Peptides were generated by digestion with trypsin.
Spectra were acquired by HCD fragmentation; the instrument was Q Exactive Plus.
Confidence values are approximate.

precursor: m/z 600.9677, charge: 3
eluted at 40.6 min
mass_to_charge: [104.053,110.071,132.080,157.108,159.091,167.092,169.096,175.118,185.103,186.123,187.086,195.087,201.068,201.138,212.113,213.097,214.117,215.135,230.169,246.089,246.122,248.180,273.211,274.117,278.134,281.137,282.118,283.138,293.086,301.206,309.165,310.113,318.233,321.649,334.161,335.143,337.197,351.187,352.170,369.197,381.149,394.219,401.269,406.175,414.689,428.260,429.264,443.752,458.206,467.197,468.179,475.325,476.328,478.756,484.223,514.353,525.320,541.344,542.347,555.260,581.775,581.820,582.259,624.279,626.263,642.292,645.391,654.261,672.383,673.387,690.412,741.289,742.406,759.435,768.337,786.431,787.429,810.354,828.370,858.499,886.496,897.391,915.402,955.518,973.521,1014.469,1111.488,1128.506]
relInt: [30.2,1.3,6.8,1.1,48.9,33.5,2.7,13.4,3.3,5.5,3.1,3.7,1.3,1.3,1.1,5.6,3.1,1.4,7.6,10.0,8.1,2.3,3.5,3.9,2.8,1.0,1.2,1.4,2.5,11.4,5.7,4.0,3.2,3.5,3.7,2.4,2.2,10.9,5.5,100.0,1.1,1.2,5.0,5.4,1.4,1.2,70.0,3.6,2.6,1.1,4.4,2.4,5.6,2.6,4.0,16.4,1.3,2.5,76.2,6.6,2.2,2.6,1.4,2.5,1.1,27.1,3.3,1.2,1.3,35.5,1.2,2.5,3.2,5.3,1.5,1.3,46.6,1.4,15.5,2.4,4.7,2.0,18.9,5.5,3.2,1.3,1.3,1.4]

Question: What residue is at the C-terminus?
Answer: It is arginine (R).

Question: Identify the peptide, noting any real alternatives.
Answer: [TMT6plex]-AQIMNVSWSADH[Carbamidomethyl]R (probable, 90%)

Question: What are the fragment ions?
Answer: 104.053 = M immonium, 110.071 = H immonium, 157.108 = y1-18, 159.091 = W immonium, 175.118 = y1, 185.103 = y2^2, 186.123 = NV-28 internal, 214.117 = NV internal, 230.169 = cleaved tag, 246.089 = MN internal, 246.122 = SW-28 internal, 273.211 = a1, 274.117 = SW internal, 278.134 = y4^2, 282.118 = DH[Carbamidomethyl]-28 internal, 301.206 = b1, 310.113 = DH[Carbamidomethyl] internal, 321.649 = y5^2, 351.187 = y2-18, 352.170 = y2-17, 369.197 = y2, 381.149 = ADH[Carbamidomethyl] internal, 401.269 = a2, 406.175 = y6-17^2, 414.689 = y6^2, 429.264 = b2, 458.206 = y7^2, 467.197 = y3-17, 468.179 = SADH[Carbamidomethyl] internal, 484.223 = y3, 514.353 = a3, 525.320 = b3-17, 542.347 = b3, 555.260 = y4, 624.279 = y5-18, 642.292 = y5, 645.391 = a4, 673.387 = b4, 759.435 = a5, 787.429 = b5, 810.354 = y6-18, 828.370 = y6, 858.499 = a6, 886.496 = b6, 897.391 = y7-18, 915.402 = y7, 955.518 = b7-18, 973.521 = b7, 1014.469 = y8, 1111.488 = y9-17, 1128.506 = y9

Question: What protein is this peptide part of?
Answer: Lipoamide acyltransferase component of branched-chain alpha-keto acid dehydrogenase complex, mitochondrial (Dbt, P53395), residues 441 to 453.

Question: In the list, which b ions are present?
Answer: b1, b2, b3, b4, b5, b6 and b7.

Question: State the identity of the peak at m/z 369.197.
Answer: The ion y2 gives the peak at m/z 369.197; it corresponds to the last 2 residues (HR), charge 1+.